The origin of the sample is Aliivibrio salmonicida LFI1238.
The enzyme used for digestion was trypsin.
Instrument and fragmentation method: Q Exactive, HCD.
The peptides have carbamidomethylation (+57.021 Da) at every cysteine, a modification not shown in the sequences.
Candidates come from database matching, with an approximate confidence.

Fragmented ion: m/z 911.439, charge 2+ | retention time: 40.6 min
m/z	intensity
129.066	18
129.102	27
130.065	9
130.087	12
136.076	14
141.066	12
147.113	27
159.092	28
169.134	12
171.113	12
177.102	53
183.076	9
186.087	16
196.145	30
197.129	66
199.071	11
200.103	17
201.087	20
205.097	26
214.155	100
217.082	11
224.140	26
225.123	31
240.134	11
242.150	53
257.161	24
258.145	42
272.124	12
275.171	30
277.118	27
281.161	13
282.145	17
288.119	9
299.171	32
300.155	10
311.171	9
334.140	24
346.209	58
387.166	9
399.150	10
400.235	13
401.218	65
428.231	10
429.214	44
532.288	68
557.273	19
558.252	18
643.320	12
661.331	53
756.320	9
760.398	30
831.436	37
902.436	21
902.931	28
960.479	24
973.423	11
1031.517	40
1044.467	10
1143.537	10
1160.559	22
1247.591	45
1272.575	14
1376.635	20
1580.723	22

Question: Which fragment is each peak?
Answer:
y1 +K	147.113
y2 +Q	275.171
y3 +A	346.209
y4 +W	532.288
y5 +E	661.331
y6 +V	760.398
y7 +A	831.436
y8 +E	960.479
y9 +A	1031.517
y10 +E	1160.559
y11 +S	1247.591
y12 +E	1376.635
y14 +GF	1580.723
b2 +QL	242.150
b3 +G	299.171
y1-H2O	129.102
y1-NH3	130.087
y2-H2O	257.161
y2-NH3	258.145
y5-H2O	643.320
b2-H2O	224.140
b2-NH3	225.123
b3-H2O	281.161
b3-NH3	282.145
b4-H2O	428.231
b4-NH3	429.214
b5-H2O	557.273
b5-NH3	558.252
b9-H2O	973.423
b10-H2O	1044.467
b11-H2O	1143.537
b12-H2O	1272.575
a2	214.155
prec-H2O++	902.436
prec-NH3++	902.931
int. LG	171.113
int. GF-CO	177.102
int. EA-H2O	183.076
int. ES-H2O	199.071
int. AQ	200.103
int. EA	201.087
int. GF	205.097
int. ES	217.082
int. AEA	272.124
int. FE	277.118
int. SEA	288.119
int. EAV	300.155
int. GFE	334.140
int. EWA	387.166
Imm-W	159.092

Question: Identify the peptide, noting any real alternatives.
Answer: QLGFESEAEAVEWAQK, probability 99%

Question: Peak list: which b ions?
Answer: b2 and b3.

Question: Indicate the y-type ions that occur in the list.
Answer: y1, y2, y3, y4, y5, y6, y7, y8, y9, y10, y11, y12 and y14.

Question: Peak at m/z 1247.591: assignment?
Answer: The peak at m/z 1247.591 is assigned to y11, which represents the last 11 residues (SEAEAVEWAQK), charge 1+.

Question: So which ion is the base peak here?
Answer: m/z 214.155, ion a2, the first 2 residues (QL), charge 1+, minus CO.